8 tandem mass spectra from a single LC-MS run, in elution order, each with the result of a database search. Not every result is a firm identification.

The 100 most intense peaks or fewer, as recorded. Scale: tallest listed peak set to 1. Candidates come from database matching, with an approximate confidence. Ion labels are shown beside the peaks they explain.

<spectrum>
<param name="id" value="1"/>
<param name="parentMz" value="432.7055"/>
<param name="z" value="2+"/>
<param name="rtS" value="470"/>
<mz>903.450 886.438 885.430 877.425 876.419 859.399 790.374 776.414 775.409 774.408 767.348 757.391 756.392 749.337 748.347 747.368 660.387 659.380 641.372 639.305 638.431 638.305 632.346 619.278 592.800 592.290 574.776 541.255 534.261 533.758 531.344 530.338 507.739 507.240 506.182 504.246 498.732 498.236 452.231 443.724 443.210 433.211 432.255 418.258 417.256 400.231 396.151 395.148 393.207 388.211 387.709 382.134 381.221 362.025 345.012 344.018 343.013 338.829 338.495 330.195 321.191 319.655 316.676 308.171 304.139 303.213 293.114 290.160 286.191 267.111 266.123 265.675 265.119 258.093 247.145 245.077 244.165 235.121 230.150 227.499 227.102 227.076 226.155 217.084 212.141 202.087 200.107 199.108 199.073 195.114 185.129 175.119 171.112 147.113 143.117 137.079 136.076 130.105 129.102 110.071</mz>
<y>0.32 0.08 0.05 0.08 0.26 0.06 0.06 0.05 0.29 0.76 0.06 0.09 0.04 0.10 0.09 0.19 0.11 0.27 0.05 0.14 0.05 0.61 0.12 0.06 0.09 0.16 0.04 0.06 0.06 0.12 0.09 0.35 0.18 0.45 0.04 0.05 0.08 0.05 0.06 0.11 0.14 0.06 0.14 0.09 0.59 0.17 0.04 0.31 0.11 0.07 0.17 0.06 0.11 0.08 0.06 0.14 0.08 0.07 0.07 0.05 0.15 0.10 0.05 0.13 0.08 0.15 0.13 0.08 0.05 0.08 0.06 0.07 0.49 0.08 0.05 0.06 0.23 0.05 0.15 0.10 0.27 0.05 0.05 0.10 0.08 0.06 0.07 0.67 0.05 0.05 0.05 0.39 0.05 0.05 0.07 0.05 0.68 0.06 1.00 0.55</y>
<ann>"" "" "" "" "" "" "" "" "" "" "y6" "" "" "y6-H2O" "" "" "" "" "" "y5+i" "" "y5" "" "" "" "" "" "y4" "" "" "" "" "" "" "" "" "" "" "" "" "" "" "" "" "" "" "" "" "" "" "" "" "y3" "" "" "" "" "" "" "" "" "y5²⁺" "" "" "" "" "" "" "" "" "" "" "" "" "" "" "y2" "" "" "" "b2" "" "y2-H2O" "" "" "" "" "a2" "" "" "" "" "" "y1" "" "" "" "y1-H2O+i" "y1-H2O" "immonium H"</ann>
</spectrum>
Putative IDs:
  PEPC[Carbamidomethyl]HPK (prob. 90%)

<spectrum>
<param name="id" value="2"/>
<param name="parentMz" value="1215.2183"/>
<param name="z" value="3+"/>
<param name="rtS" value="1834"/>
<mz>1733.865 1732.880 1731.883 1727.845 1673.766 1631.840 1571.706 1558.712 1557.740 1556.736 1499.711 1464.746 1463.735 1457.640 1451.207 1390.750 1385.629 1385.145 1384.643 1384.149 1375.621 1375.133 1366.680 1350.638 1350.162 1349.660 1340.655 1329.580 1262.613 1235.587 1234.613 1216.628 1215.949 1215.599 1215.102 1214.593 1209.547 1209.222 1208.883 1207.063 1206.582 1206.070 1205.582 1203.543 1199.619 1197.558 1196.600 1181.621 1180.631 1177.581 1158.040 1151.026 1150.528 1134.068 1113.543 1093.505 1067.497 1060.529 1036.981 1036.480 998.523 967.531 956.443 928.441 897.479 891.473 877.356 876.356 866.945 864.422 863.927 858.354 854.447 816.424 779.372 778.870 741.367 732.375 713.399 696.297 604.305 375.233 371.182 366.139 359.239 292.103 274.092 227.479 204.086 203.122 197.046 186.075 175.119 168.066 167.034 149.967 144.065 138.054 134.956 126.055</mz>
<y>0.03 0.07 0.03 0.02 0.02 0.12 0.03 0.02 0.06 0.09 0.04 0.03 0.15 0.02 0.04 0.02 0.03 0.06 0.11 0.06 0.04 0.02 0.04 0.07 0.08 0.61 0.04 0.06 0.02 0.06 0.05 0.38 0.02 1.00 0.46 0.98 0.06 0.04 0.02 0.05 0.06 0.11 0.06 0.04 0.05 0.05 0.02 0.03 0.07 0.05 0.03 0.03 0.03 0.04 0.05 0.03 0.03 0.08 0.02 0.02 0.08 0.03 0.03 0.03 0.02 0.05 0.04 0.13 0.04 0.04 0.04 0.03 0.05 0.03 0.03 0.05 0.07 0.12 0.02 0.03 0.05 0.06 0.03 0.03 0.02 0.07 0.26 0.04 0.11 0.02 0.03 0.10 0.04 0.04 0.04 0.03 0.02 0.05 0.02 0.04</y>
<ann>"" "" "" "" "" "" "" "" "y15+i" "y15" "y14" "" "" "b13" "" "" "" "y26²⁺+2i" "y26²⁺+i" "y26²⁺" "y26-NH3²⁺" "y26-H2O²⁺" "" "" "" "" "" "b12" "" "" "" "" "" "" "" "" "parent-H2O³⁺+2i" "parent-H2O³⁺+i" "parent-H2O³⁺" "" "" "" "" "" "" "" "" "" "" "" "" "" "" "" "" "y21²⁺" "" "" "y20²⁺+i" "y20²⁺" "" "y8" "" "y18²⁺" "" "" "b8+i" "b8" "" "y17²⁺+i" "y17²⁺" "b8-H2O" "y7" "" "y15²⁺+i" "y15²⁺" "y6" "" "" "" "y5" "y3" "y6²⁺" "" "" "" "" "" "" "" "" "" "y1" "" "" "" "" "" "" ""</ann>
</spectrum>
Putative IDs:
  GESTEDKEPEQVQNSEEGLGGGSSEDLLHNDTVR with an M+1 precursor (prob. 90%)

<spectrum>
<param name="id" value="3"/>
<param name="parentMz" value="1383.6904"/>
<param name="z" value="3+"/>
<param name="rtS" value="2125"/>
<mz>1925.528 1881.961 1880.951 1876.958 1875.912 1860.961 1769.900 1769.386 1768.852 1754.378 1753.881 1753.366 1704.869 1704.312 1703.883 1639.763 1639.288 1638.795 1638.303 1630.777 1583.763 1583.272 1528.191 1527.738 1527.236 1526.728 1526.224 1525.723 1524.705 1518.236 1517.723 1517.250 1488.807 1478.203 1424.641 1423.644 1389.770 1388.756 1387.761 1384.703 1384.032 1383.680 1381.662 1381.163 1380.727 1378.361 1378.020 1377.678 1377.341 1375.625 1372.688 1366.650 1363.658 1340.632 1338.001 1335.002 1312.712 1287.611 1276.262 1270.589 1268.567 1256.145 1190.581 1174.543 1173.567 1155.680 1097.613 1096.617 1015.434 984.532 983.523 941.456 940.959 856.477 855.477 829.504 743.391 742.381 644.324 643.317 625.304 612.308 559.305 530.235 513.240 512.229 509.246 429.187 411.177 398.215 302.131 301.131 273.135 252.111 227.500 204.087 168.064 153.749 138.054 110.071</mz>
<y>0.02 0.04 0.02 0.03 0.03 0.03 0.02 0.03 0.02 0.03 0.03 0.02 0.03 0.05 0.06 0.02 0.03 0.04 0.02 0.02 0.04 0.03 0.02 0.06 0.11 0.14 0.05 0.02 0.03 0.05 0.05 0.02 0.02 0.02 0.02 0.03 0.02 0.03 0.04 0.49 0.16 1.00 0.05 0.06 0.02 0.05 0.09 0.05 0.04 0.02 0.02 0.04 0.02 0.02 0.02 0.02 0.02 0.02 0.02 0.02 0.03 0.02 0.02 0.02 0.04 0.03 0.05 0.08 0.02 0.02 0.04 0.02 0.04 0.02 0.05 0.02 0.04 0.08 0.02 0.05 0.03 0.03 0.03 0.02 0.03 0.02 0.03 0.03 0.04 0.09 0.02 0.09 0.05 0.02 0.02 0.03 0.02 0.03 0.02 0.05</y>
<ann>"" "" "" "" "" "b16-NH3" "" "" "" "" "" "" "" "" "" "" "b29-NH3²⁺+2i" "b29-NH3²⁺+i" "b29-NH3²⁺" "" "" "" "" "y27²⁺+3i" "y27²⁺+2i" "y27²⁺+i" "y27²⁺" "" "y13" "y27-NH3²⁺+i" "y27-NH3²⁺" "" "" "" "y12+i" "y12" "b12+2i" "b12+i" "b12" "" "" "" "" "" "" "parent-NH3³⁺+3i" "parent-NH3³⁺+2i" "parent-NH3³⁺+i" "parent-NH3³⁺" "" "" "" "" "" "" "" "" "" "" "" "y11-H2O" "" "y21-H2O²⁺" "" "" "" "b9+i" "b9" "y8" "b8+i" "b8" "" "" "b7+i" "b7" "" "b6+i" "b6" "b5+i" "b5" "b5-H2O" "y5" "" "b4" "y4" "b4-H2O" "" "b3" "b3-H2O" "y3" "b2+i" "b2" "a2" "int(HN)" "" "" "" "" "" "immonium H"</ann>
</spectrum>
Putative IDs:
  HYQTLVIQLPGHPQHQTVTTTEITHLGTC[Carbamidomethyl]QDVN[Deamidated]HNK with an M+2 precursor (prob. 85%)

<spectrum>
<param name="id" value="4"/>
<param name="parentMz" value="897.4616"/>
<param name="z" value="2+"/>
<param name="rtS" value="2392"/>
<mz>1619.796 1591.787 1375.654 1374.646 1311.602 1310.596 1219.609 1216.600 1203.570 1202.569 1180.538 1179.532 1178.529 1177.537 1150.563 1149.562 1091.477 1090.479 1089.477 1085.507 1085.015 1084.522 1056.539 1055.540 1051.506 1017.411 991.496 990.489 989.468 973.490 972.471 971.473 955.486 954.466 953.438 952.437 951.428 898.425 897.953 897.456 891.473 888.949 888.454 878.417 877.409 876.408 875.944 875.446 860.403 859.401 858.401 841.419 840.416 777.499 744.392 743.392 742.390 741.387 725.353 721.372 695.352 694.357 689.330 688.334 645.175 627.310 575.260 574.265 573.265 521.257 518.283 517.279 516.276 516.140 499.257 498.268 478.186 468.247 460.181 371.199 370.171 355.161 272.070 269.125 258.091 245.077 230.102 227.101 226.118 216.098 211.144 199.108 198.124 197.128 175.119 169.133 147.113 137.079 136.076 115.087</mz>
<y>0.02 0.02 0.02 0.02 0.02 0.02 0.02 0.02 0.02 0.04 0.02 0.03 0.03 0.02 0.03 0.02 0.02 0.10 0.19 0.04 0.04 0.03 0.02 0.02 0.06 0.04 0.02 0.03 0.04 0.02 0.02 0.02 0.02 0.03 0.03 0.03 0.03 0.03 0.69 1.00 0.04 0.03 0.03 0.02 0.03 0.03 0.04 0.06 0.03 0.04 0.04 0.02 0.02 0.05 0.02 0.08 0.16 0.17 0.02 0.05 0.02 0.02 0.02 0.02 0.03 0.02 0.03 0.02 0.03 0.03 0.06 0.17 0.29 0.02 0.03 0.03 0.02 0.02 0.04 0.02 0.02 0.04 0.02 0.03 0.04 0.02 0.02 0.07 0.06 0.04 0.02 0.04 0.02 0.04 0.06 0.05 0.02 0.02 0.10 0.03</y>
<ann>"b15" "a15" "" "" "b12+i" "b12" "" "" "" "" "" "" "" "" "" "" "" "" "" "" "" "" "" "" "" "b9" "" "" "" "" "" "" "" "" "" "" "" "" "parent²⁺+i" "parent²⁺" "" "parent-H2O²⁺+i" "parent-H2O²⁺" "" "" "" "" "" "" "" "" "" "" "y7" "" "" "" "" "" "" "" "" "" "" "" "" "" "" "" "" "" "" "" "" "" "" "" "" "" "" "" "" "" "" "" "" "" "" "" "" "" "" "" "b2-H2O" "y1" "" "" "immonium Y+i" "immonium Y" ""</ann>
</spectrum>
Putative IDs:
  TLYSSAENEPPVPLVR plus a sodium ion in place of a proton (+21.982 Da), site not determined (prob. 40%)

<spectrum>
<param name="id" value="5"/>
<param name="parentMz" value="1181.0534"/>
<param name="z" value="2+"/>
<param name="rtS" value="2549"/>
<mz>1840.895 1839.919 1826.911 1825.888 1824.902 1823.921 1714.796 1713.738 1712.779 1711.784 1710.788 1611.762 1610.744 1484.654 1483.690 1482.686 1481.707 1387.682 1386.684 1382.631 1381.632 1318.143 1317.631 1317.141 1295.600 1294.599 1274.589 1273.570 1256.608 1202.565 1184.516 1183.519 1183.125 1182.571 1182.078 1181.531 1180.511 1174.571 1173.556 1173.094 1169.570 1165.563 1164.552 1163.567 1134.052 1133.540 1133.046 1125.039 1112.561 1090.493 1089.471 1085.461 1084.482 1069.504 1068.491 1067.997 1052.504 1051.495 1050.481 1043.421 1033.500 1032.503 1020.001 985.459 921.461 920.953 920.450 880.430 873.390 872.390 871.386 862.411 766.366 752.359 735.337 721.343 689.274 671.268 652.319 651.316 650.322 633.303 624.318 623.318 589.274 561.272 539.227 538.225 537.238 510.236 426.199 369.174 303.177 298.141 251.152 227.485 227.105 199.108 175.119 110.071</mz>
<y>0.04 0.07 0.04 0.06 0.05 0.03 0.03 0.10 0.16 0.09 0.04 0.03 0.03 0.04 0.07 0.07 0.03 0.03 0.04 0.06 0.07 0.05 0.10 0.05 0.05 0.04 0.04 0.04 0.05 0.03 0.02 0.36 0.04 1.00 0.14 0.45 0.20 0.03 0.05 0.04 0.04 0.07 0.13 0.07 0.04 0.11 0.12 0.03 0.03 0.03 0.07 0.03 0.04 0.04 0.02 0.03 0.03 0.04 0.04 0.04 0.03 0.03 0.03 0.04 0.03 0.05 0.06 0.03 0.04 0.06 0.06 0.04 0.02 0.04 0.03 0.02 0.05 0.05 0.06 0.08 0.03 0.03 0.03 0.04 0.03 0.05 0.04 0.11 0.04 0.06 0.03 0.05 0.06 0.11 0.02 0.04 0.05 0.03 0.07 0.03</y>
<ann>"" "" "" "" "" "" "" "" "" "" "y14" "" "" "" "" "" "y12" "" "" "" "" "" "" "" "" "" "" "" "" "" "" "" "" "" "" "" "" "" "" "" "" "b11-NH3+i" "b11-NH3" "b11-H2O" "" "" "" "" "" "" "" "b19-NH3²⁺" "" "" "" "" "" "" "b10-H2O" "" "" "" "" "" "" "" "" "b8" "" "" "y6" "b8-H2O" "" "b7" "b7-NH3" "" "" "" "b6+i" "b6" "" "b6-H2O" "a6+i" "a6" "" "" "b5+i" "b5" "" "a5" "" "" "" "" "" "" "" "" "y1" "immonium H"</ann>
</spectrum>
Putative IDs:
  LDGN[Deamidated]HITQTSLPPDMYEC[Carbamidomethyl]LR (prob. 85%)

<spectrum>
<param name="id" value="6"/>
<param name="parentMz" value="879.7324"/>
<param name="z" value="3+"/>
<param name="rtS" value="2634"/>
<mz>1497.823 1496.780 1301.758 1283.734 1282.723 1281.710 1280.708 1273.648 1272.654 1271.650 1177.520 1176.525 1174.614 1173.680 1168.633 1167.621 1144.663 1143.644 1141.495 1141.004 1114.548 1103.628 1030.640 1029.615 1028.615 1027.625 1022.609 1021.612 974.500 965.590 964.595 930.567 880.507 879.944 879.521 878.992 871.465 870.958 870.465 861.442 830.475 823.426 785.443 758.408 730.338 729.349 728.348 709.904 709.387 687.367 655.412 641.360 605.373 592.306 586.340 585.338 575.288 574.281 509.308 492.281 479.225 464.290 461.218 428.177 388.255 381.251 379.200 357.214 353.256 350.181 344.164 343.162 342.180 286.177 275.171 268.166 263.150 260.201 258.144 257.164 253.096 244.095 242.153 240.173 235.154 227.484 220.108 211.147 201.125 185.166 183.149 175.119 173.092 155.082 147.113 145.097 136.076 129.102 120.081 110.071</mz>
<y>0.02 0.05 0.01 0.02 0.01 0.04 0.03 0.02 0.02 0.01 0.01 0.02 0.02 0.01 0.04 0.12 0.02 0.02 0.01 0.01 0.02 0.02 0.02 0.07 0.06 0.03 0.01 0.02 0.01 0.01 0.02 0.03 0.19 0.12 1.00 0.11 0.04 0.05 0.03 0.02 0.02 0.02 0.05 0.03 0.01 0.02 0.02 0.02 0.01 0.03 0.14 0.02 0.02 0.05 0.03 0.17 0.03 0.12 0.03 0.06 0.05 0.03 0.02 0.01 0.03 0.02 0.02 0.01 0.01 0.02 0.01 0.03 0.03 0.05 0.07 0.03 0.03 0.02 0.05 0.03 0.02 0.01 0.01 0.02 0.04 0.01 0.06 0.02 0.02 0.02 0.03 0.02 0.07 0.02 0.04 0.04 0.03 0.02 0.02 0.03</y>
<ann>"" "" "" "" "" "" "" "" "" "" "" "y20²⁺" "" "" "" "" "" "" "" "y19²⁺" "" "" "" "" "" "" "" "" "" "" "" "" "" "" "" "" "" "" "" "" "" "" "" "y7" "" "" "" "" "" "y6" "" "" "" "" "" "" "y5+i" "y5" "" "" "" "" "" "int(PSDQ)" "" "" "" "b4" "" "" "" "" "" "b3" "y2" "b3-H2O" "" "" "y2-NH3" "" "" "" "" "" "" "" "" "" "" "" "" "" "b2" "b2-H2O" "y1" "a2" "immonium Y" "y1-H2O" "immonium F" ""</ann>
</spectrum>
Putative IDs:
  TALAYEC[Carbamidomethyl]FQDQDNSTLALPSDQK plus a sodium ion in place of a proton (+21.982 Da), site not determined (prob. 40%)

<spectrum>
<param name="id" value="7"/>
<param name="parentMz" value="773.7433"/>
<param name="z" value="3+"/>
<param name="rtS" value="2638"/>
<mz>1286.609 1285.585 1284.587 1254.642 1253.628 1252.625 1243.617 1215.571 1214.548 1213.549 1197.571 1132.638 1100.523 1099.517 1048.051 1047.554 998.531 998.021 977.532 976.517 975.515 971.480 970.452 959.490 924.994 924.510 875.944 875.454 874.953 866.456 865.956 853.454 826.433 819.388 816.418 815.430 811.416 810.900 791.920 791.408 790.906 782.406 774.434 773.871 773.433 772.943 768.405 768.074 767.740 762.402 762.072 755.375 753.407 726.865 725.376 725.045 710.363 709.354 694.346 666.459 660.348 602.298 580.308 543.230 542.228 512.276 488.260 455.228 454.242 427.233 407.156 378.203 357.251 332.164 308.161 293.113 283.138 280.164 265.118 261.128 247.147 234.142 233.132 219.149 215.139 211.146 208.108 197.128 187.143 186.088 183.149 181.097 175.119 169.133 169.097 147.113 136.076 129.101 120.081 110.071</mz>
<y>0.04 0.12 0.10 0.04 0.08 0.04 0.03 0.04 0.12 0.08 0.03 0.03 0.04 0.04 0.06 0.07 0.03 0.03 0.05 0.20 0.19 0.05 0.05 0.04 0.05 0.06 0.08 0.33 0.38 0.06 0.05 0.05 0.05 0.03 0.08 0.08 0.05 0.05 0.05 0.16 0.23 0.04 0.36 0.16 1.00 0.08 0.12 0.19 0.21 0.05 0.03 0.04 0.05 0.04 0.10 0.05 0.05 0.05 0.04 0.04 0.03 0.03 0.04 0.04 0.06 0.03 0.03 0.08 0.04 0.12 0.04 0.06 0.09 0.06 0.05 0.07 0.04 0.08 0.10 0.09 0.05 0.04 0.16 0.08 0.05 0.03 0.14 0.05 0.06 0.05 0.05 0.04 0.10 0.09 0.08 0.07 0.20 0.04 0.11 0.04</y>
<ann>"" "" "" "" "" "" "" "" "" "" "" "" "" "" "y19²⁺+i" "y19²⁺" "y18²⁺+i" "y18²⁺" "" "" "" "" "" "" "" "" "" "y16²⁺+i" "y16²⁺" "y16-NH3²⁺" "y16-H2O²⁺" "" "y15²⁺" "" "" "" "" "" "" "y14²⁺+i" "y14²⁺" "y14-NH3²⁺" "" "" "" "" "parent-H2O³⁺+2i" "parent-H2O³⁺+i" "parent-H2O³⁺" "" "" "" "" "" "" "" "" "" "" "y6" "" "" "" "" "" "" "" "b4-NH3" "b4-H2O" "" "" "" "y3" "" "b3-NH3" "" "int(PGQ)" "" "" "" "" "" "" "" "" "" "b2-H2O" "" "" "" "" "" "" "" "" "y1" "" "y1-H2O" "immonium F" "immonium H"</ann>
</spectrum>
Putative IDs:
  QPVFVPAPGQVQETHPVLPLK with a calcium ion in place of two protons (+37.947 Da) (unlocalised) (prob. 90%)

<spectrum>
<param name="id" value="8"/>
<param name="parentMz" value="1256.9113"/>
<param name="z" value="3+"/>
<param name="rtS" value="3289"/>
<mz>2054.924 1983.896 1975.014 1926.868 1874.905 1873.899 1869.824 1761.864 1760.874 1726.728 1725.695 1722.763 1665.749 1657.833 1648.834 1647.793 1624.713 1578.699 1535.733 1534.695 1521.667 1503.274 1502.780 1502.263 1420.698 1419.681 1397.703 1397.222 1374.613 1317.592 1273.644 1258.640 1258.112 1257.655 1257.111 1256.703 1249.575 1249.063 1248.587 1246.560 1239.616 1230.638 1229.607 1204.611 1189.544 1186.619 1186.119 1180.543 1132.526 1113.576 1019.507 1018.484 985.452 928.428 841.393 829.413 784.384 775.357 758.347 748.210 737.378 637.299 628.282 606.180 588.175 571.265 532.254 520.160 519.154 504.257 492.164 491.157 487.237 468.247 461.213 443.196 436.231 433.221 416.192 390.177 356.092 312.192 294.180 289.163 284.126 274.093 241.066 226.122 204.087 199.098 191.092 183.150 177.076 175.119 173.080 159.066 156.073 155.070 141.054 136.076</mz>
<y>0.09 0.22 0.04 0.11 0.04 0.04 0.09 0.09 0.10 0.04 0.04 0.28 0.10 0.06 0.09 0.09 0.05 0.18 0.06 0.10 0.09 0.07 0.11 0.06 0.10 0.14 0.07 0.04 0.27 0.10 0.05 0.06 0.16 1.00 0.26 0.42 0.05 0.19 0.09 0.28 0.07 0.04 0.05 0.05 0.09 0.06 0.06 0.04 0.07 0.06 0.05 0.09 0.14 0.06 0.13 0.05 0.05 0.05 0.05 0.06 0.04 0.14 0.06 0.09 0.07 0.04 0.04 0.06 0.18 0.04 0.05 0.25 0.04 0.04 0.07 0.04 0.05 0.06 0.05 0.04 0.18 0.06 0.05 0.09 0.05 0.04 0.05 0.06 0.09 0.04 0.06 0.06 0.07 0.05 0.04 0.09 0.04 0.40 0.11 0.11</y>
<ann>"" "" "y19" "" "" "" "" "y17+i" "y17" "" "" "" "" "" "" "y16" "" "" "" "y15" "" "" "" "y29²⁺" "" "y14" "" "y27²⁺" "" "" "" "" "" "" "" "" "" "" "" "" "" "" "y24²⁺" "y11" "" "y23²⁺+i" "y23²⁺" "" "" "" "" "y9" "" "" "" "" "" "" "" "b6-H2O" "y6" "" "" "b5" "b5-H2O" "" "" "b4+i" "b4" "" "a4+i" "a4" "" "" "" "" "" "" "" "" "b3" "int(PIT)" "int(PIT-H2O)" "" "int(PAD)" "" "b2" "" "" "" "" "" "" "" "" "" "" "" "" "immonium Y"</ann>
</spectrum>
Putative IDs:
  C[Pyro-carbamidomethyl]PDYSC[Carbamidomethyl]PITFSSPADITILLDGSASVGSHNFDITK (prob. 40%)

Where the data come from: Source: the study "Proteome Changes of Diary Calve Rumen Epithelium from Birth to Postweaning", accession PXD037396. The sample was prepared from Bos taurus. Recorded for this sample: strain: Holstein; material: rumen epithelium. Protein cleavage by trypsin. Run on Q Exactive HF, fragmented with HCD.